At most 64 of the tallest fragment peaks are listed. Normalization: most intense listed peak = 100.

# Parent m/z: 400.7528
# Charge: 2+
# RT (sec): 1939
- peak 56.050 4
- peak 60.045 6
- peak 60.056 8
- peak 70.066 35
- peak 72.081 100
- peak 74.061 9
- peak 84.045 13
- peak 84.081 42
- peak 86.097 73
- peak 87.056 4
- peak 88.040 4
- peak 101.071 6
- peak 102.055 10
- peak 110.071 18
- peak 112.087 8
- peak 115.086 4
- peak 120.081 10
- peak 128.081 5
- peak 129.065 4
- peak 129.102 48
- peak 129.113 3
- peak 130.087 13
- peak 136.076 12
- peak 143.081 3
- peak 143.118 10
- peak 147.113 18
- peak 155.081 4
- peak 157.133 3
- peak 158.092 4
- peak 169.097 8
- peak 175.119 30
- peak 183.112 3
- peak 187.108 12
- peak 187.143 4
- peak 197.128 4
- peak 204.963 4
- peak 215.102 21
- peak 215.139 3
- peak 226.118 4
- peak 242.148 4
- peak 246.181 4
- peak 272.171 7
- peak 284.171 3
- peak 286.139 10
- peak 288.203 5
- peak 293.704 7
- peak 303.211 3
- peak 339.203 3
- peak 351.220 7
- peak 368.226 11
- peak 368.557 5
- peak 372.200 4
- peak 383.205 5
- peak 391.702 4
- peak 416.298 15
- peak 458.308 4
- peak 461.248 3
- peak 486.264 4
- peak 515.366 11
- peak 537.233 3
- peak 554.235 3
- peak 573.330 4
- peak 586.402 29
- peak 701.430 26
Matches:
#1 VDAVIRK (0.99)
Modifications: none; Calculated monoisotopic mass: 799.4916 Da; Precursor error: -0.7 ppm; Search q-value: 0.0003; Source protein: Stalled ribosome sensor GCN1 (GCN1, Q92616); Protein positions: 2419-2425; Neutral mass: 799.491 Da
What each peak is: immonium V (72.081); immonium K-NH3 (84.081); immonium L/I (86.097); immonium D (88.040); immonium R-NH3 (112.087); y1-H2O+ (129.102); immonium R (129.113); y1-NH3+ (130.087); y1+ (147.113); a2+ (187.108); b2+ (215.102); b3+ (286.139); y5++ (293.704); y2+ (303.211); y6++ (351.220); y3+ (416.298); y4+ (515.366); y5+ (586.402); y6+ (701.430)

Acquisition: The sample derives from Homo sapiens. Experimental condition: strain: HSkMC; material: skeletal muscle cells; genotype: overexpression of Flag-tagged cFeimin; treatment: adenoviral infection; bait Flag-cFeimin; time: 48 h differentiation; extract: anti-Flag (DYKDDDK) agarose pull-down; fraction: gel region 75-150 kDa. Protein digestion was performed with trypsin. Instrument = Orbitrap Fusion; fragmentation = HCD.